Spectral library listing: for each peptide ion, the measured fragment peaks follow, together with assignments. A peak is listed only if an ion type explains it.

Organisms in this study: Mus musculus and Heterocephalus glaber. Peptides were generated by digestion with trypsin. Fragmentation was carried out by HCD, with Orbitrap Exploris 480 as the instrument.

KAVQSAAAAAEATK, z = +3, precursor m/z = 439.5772
- 116.071 <100.0%> "y(2)-NH3++"
- 129.102 <74.9%> "y(1)-H2O"
- 248.162 <9.1%> "y(2)"
- 248.648 <11.6%> "b(5)-H2O++"
- 319.197 <18.0%> "y(3)"
- 448.240 <12.8%> "y(4)"
- 496.286 <20.5%> "b(5)-H2O"
- 514.300 <23.1%> "b(5)"
- 519.279 <38.8%> "y(5)"
- 568.309 <7.9%> "b(6)-NH3"
- 585.341 <22.2%> "b(6)"
- 590.317 <35.3%> "y(6)"
- 644.325 <8.3%> "y(7)-NH3"
- 656.381 <20.1%> "b(7)"
- 661.355 <30.0%> "y(7)"
- 727.409 <9.9%> "b(8)"
- 732.392 <22.6%> "y(8)"
Probability: 99%

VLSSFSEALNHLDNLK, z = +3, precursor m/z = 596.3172
- 110.072 <8.4%> "imm. H"
- 120.080 <50.3%> "imm. F"
- 129.102 <23.4%> "y(1)-H2O"
- 130.087 <8.6%> "y(1)-NH3"
- 185.165 <100.0%> "a(2)"
- 213.161 <39.4%> "b(2)"
- 374.240 <10.6%> "y(3)"
- 489.276 <13.8%> "y(4)"
- 627.331 <24.9%> "y(11)++"
- 700.864 <14.8%> "y(12)++"
- 739.410 <17.0%> "y(6)"
- 744.381 <11.2%> "y(13)++"
- 787.897 <27.1%> "y(14)++"
- 853.447 <29.0%> "y(7)"
- 949.525 <10.4%> "y(8)-NH3"
- 966.539 <21.4%> "y(8)"
- 1037.574 <29.9%> "y(9)"
- 1166.607 <13.5%> "y(10)"
- 1253.666 <22.1%> "y(11)"
Probability: 99%

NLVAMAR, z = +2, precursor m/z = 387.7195
- 112.087 <4.3%> "imm. R-NH3"
- 158.093 <6.7%> "y(1)-NH3"
- 175.119 <31.2%> "y(1)"
- 200.140 <67.8%> "a(2)"
- 228.135 <11.6%> "b(2)"
- 229.131 <9.5%> "y(2)-NH3"
- 302.152 <5.1%> "int VAM"
- 327.204 <6.7%> "b(3)"
- 360.169 <6.0%> "y(3)-NH3"
- 377.197 <7.8%> "y(3)"
- 448.234 <73.1%> "y(4)"
- 530.276 <7.1%> "y(5)-NH3"
- 547.302 <100.0%> "y(5)"
Probability: 99%